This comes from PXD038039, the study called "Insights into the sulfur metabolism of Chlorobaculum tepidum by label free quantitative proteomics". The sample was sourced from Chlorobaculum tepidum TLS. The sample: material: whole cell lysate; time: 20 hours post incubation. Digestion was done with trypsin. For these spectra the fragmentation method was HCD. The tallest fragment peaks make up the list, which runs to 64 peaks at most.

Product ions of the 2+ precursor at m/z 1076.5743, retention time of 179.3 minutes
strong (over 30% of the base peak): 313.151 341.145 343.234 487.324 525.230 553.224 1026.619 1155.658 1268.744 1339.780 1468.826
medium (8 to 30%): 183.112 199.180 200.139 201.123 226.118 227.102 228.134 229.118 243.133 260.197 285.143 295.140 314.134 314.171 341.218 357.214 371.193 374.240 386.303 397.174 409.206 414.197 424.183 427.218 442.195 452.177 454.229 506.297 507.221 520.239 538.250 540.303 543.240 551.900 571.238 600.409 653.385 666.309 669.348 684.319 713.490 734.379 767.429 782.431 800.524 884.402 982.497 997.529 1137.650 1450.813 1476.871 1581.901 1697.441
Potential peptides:
#1 [-18.0106]-ETSDGVIEALEPESLILNLK: 60%
#2 something else: 40%
Precursor neutral mass: 2151.134 Da
Fragment ions:
1026.619  y9
487.324  y4
1155.658  y10
1468.826  y13
1339.780  y12
1268.744  y11
553.224  b6-H2O
1581.901  y14
427.218  internal-PESL
543.240  a6
228.134  internal-LN
600.409  y5
666.309  b7-H2O
374.240  y3
571.238  b6
540.303  internal-PESLI
314.134  internal-PES
684.319  b7
314.171  internal-IEA
260.197  y2
243.133  internal-IE
227.102  internal-EP
200.139  internal-LN-CO
713.490  y6
341.218  internal-ILN
653.385  internal-PESLIL
800.524  y7
201.123  internal-SL
183.112  internal-SL-H2O
1137.650  y10-H2O
1450.813  y13-H2O
357.214  y3-NH3
884.402  b9